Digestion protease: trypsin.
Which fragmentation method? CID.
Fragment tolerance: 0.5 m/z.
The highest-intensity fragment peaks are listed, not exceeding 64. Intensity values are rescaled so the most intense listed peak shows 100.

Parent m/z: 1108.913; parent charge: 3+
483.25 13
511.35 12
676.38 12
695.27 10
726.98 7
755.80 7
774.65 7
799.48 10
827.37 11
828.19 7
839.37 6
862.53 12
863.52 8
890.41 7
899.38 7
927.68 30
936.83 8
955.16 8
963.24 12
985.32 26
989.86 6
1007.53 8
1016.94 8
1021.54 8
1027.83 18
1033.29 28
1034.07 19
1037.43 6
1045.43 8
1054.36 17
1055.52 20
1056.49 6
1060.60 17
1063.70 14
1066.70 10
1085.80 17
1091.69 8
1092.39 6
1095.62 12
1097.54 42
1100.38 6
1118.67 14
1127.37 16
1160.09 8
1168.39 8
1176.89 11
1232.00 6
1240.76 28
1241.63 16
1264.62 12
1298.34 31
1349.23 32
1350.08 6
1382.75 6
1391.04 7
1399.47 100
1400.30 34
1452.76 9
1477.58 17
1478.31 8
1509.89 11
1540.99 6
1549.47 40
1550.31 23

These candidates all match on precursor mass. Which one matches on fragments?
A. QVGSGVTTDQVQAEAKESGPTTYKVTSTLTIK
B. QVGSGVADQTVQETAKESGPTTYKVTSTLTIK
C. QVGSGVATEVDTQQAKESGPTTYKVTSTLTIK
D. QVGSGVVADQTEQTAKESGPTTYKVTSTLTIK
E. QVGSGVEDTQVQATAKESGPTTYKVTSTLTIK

QVGSGVTTDQVQAEAKESGPTTYKVTSTLTIK, listed as A.

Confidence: near certain, 99%
Identified fragments:
b6-NH3: 511.35
y13^2: 726.98
b9-H2O: 827.37
b9-H2O M+1: 828.19
y8: 862.53
y17^2: 927.68
b19^2: 936.83
y18^2: 963.24
y28^3 or b20^2: 985.32
y19^2: 1027.83
y30^3: 1033.29
b11-NH3: 1055.52
b11-NH3 M+1: 1056.49
y21^2: 1127.37
y22^2: 1176.89
y23^2: 1240.76
y24^2: 1298.34
b14-H2O: 1382.75
y26^2: 1399.47
y13: 1452.76
y28^2: 1477.58
y14: 1509.89
y30^2: 1549.47